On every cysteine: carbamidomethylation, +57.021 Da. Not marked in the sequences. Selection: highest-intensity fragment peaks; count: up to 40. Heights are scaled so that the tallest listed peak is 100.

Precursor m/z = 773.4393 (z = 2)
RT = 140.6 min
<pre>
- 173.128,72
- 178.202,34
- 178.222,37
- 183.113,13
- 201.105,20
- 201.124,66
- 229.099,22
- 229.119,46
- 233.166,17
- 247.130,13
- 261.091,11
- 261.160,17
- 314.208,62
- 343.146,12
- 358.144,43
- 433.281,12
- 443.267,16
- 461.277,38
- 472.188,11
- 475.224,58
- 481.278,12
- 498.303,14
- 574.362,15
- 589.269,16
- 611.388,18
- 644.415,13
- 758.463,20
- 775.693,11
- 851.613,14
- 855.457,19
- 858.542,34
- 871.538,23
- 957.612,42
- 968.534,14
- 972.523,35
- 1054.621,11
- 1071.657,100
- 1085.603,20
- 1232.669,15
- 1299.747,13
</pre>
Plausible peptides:
1. SILFLGKVVNPMEV (confidence 0.99)
Elemental formula: C72H120N16O19S | Theoretical neutral mass: 1544.8636 Da | Precursor error: +0.3 ppm | Matched intensity: 79% | Bonds covered: 8 of 13 | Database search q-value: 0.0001 | Neutral mass: 1544.864 Da | Residues the ladder does not order: S1-I2, G6-V8, P11-M12, E13-V14
Assigned peaks: 173.128 -> a2; 183.113 -> b2-18; 201.105 -> int PM-28; 201.124 -> b2; 229.099 -> int PM; 229.119 -> y2-18; 233.166 -> int LF-28; 247.130 -> y2; 261.091 -> int ME; 261.160 -> int LF; 314.208 -> b3; 343.146 -> int NPM; 358.144 -> int PME; 433.281 -> a4; 443.267 -> b4-18; 461.277 -> b4; 472.188 -> int NPME; 475.224 -> y4; 574.362 -> b5; 589.269 -> y5; 858.542 -> b8; 957.612 -> b9; 972.523 -> y9; 1054.621 -> b10-17; 1071.657 -> b10; 1085.603 -> y10; 1232.669 -> y11; 1299.747 -> b12

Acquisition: The sample analysed here came from Macaca mulatta. Recorded for this sample: material: depleted plasma; health: cortical injury of primary motor cortex; time: 14 days after injury (before second infusion). Protease: trypsin. How were the spectra acquired? On Orbitrap Fusion Lumos, using HCD.